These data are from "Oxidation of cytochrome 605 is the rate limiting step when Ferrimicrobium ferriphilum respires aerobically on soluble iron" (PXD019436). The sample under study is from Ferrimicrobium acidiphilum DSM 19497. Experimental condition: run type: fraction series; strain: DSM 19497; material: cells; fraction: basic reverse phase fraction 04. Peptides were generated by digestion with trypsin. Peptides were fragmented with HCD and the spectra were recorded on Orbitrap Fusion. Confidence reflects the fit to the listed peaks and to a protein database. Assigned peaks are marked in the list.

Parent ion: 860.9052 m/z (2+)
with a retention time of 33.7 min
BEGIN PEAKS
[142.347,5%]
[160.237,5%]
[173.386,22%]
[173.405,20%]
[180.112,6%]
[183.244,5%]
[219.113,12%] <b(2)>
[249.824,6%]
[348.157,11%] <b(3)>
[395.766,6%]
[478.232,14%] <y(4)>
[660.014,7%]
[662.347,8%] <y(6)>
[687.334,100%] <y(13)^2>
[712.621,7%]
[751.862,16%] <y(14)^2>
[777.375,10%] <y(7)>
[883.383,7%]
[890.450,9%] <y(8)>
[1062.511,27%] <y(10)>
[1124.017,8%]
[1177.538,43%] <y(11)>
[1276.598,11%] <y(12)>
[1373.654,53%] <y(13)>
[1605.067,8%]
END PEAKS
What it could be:
  FAEPVDGDLDLASTDR - 0.99
Chemical formula: C73H113N19O29 | Calculated monoisotopic mass: 1719.7952 Da | Share of listed intensity explained: 74% | From protein: DNA polymerase III subunit gamma/tau (dnaX2, A0A0D8FWC9) | Organism: Ferrimicrobium acidiphilum | Observed mass: 1719.796 Da | Residues whose order the peaks leave open: F1-A2, G7-D8, L11-A12, S13-R16